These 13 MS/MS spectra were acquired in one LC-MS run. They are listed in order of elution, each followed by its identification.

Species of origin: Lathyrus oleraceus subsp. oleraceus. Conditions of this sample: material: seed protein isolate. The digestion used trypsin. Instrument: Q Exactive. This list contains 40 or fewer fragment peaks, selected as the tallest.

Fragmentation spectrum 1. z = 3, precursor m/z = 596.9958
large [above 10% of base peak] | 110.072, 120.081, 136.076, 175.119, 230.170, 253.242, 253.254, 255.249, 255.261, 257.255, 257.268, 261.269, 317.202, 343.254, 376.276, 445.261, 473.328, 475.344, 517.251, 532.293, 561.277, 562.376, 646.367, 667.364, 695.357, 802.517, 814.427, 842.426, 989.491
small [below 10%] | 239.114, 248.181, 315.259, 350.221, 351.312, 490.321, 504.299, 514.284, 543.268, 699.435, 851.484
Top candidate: [TMT6plex]-SQSYFFTHSVK[TMT6plex]
Confidence: near certain
Not ruled out: n/a
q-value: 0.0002; Order taken from the database: none
Fragment ions: Imm-H (110.07), Imm-F (120.08), Imm-Y (136.08), cleaved tag (230.17), int(TH) (239.11), b1 (317.20), y4 2+ (350.22), y1 (376.28), b2 (445.26), y2 (475.34), a3 (504.30), b3-H2O (514.28), b3 (532.29), y3 (562.38), a4 (667.36), b4 (695.36), y4 (699.44), a5 (814.43), b5 (842.43), b6 (989.49)

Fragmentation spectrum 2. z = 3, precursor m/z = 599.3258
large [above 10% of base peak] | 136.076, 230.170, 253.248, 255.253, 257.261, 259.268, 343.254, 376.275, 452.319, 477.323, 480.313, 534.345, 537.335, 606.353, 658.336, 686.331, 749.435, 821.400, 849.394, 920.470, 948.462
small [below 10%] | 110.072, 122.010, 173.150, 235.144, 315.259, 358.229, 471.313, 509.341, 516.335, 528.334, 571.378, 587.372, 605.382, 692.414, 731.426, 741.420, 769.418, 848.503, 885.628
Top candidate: [+229.1629]-LHGC[+45.9877]YVVGSAGTK[+229.1629]
Confidence: very likely
Not ruled out: n/a
Fragment ions: Imm-H (110.07), Imm-Y (136.08), cleaved tag (230.17), a1 (315.26), b1 (343.25), y1 (376.28), a2 (452.32), y2 (477.32), b2 (480.31), a3 (509.34), y3-H2O (516.34), y3 (534.35), b3 (537.34), y4-H2O (587.37), y4 (605.38), a4 (658.34), b4 (686.33), y5 (692.41), y6-H2O (731.43), y6 (749.44), a5 (821.40), y7 (848.50), b5 (849.39), a6 (920.47), b6 (948.46)

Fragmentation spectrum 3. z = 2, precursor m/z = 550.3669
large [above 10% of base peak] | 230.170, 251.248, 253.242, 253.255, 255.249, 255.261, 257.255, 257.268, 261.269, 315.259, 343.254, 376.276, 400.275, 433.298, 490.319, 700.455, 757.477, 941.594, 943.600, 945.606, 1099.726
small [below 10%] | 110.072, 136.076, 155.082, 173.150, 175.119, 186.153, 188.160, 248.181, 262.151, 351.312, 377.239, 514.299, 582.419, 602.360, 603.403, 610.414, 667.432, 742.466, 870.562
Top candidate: [TMT6plex]-LGPLGGK[TMT6plex]
Confidence: near certain
Not ruled out: n/a
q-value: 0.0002; Order taken from the database: none
Fragment ions: cleaved tag (230.17), a1 (315.26), b1 (343.25), y1 (376.28), b2 (400.28), y2 (433.30), y3 (490.32), a4 (582.42), y4 (603.40), b4 (610.41), b5 (667.43), y5 (700.46), y6 (757.48), p (1099.73)

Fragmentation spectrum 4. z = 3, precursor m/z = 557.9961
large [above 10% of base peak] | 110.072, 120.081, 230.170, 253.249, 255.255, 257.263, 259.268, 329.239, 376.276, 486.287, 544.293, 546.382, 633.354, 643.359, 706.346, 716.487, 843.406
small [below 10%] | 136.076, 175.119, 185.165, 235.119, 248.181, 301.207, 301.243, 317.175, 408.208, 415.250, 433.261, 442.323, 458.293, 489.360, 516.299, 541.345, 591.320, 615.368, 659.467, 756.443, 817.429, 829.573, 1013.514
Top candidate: [+229.1629]-VIC[+45.9877]DHLGLGIK[+229.1629]
Confidence: very likely
Not ruled out: n/a
Fragment ions: Imm-H (110.07), cleaved tag (230.17), a1 (301.24), b1 (329.24), y1 (376.28), b2 (442.32), y2 (489.36), y3 (546.38), b3 (591.32), y4 (659.47), b4 (706.35), y5 (716.49), y6 (829.57), b5 (843.41), b7 (1013.51)

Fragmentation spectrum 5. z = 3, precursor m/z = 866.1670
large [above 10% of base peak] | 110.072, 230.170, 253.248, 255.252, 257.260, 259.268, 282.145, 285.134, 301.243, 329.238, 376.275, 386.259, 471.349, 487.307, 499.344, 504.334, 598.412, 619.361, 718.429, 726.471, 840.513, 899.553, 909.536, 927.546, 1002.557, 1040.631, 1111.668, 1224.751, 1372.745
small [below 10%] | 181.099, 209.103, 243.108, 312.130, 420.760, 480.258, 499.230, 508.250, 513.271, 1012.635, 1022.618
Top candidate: [TMT6plex]-VGLVQNSIALPTTAHFVDQK[TMT6plex]
Confidence: near certain
Not ruled out: n/a
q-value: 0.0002; Order taken from the database: P11-A14, H15-F16
Fragment ions: Imm-H (110.07), int(AH) (209.10), cleaved tag (230.17), int(QN) (243.11), int(HF) (285.13), a1 (301.24), b1 (329.24), y1 (376.28), b2 (386.26), a3 (471.35), y2-NH3 (487.31), int(HFVD) (499.23), b3 (499.34), y2 (504.33), int(PTTAH) (508.25), b4 (598.41), y3 (619.36), y4 (718.43), b5 (726.47), b6 (840.51), a7 (899.55), b7-H2O (909.54), b7 (927.55), y6 (1002.56), a8 (1012.64), b8-H2O (1022.62), b8 (1040.63), b9 (1111.67), b10 (1224.75), y10 (1372.75)

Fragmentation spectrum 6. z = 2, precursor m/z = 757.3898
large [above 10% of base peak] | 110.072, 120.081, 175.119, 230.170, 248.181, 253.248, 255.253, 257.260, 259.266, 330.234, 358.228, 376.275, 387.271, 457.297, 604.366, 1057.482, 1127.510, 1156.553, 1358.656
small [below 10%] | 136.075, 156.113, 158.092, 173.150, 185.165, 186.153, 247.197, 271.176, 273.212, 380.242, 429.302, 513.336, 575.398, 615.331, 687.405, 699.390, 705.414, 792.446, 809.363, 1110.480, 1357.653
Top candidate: [+229.1629]-QVFTSC[+45.9877]ADVLR
Confidence: very likely
Not ruled out: n/a
Fragment ions: Imm-F (120.08), y1-NH3 (158.09), y1 (175.12), cleaved tag (230.17), y2-NH3 (271.18), a1 (330.23), b1 (358.23), y3 (387.27), a2 (429.30), b2 (457.30), b3 (604.37), b4-H2O (687.41), b4 (705.41), b5 (792.45), y7 (809.36), y9 (1057.48), b8-NH3 (1110.48), b8 (1127.51), y10 (1156.55)

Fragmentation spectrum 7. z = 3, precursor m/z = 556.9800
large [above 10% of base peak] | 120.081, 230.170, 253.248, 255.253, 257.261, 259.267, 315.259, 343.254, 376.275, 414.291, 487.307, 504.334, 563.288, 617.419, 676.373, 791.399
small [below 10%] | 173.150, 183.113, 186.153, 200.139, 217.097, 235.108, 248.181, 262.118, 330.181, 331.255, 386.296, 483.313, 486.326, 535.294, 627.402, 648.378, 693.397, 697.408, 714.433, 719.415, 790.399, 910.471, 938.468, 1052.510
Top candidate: [+229.1629]-IAC[+45.9877]LDFNLQK[+229.1629]
Confidence: very likely
Not ruled out: n/a
Fragment ions: Imm-F (120.08), cleaved tag (230.17), int(FN) (262.12), a1 (315.26), b1 (343.25), y1 (376.28), a2 (386.30), b2 (414.29), y2-H2O (486.33), y2-NH3 (487.31), y2 (504.33), a3 (535.29), b3 (563.29), y3 (617.42), a4 (648.38), b4 (676.37), y4-NH3 (714.43), b5 (791.40), a6 (910.47), b6 (938.47), b7 (1052.51)

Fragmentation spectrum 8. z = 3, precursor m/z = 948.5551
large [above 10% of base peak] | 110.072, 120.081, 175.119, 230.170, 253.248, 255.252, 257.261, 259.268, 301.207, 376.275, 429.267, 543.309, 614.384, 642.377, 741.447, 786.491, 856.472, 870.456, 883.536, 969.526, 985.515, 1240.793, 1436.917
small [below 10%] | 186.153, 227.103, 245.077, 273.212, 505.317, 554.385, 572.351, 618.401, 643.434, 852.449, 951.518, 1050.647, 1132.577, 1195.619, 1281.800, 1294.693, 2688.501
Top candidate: [TMT6plex]-AQNVVDEFFQPVK[TMT6plex]PTLGQIVR
Confidence: very likely
Not ruled out: n/a
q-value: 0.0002; Order taken from the database: F9-Q10, P11-V12, P14-L16, G17-V20
Fragment ions: Imm-F (120.08), y1 (175.12), cleaved tag (230.17), int(DE) (245.08), a1 (273.21), b1 (301.21), b2 (429.27), b3 (543.31), int(PVK[TMT6plex]) (554.39), y5 (572.35), a4 (614.38), b4 (642.38), b5 (741.45), b6 (856.47), y8 (883.54), b7 (985.52), b8 (1132.58), y9 (1240.79), y11 (1436.92)

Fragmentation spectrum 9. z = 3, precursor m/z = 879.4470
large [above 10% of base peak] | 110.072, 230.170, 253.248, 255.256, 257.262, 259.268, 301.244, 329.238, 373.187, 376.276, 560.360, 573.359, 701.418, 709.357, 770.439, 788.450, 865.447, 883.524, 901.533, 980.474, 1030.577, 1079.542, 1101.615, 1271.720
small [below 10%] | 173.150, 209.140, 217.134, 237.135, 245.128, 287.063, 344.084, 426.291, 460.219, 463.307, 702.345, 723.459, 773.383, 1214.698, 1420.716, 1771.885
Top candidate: [+229.1629]-VPFQSLEALGC[+45.9877]HVDGVC[+45.9877]PSK[+229.1629]
Confidence: very likely
Not ruled out: n/a
Fragment ions: Imm-H (110.07), int(HV-CO) (209.14), int(PF-CO) (217.13), cleaved tag (230.17), int(HV) (237.14), int(PF) (245.13), int(C[+45.9877]H) (287.06), a1 (301.24), b1 (329.24), int(GC[+45.9877]H) (344.08), int(PFQ) (373.19), y1 (376.28), b2 (426.29), int(PFQS) (460.22), y2 (463.31), y3 (560.36), b3 (573.36), b4 (701.42), int(PFQSLE) (702.35), y4 (709.36), b5-H2O (770.44), b5 (788.45), y6 (865.45), b6-H2O (883.52), b6 (901.53), y7 (980.47), b7 (1030.58), y8 (1079.54), b8 (1101.62), b9 (1214.70), b10 (1271.72), b11 (1420.72), b14 (1771.89)

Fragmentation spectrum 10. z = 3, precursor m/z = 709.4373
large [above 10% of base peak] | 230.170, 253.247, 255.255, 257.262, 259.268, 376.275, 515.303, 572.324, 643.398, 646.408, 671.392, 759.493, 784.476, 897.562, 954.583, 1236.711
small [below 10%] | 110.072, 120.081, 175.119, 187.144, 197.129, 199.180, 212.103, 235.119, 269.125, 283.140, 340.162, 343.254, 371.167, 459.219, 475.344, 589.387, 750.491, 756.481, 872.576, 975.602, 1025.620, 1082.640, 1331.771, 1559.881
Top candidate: [TMT6plex]-IGDGVLIGAGATILGNVK[TMT6plex]
Confidence: near certain
Not ruled out: n/a
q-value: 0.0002; Order taken from the database: G2-D3, A11-T12
Fragment ions: cleaved tag (230.17), b1 (343.25), y1 (376.28), y2 (475.34), b3 (515.30), b4 (572.32), y3 (589.39), a5 (643.40), y4 (646.41), b5 (671.39), a6 (756.48), y5 (759.49), b6 (784.48), y6 (872.58), b7 (897.56), b8 (954.58), b9 (1025.62), b10 (1082.64), b12-H2O (1236.71)

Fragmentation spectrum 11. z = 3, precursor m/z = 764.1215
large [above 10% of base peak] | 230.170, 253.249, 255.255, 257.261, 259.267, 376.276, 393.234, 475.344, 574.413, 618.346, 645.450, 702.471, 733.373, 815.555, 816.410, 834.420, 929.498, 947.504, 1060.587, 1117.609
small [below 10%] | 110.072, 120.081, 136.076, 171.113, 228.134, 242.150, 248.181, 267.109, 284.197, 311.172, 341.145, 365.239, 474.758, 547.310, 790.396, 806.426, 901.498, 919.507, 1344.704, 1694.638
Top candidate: [TMT6plex]-YPGADTLLGASSLLGAVVK[TMT6plex]
Confidence: near certain
Not ruled out: n/a
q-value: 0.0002; Order taken from the database: P2-G3, A10-L13
Fragment ions: Imm-Y (136.08), int(LG) (171.11), int(GAV) (228.13), cleaved tag (230.17), int(LGA) (242.15), int(LLG) (284.20), int(PGAD) (341.15), a1 (365.24), y1 (376.28), b1 (393.23), y2 (475.34), b3 (547.31), y3 (574.41), b4 (618.35), y4 (645.45), y5 (702.47), b5 (733.37), a6 (806.43), y6 (815.56), b6-H2O (816.41), b6 (834.42), a7 (919.51), b7-H2O (929.50), b7 (947.50), b8 (1060.59), b9 (1117.61), b12-H2O (1344.70)

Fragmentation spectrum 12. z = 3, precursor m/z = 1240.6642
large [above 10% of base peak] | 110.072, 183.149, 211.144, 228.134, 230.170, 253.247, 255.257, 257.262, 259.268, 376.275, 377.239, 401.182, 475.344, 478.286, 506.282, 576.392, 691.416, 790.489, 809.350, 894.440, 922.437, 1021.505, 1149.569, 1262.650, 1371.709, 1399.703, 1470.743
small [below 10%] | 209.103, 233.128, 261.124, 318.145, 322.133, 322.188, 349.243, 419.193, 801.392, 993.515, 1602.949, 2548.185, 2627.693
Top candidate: [+229.1629]-FEPC[+45.9877]GLVQLHAMPYGTVPIVSSTGGLVDTVK[+229.1629]
Confidence: very likely
Not ruled out: n/a
Fragment ions: Imm-H (110.07), int(PI-CO) (183.15), int(HA) (209.10), int(PI) (211.14), int(VQ) (228.13), cleaved tag (230.17), int(PY-CO) (233.13), int(PY) (261.12), int(PYG) (318.15), int(LHA) (322.19), a1 (349.24), y1 (376.28), b1 (377.24), int(PYGT) (419.19), y2 (475.34), a2 (478.29), b2 (506.28), y3 (576.39), y4 (691.42), y5 (790.49), b12 2+ (801.39), b5 (809.35), a6 (894.44), b6 (922.44), a7 (993.52), b7 (1021.51), b8 (1149.57), b9 (1262.65), a10 (1371.71), b10 (1399.70), b11 (1470.74)

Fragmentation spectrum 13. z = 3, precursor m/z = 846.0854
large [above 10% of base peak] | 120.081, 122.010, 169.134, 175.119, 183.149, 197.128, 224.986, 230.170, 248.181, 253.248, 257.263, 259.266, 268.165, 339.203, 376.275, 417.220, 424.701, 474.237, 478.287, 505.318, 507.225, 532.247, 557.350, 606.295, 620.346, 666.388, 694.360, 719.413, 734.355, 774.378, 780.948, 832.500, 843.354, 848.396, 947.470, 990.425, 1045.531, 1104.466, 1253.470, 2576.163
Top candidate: [+229.1629]-TFTDC[+45.9877]FNC[+45.9877]LPVAALVDEK[+229.1629]
Confidence: very likely
Not ruled out: n/a
Fragment ions: Imm-F (120.08), cleaved tag (230.17), int(PVA) (268.17), int(PVAA) (339.20), y1 (376.28), b2 (478.29), y2 (505.32), y3 (620.35), b4 (694.36), y4 (719.41), y5 (832.50), b5 (843.35), b6 (990.43), b7 (1104.47), b8 (1253.47)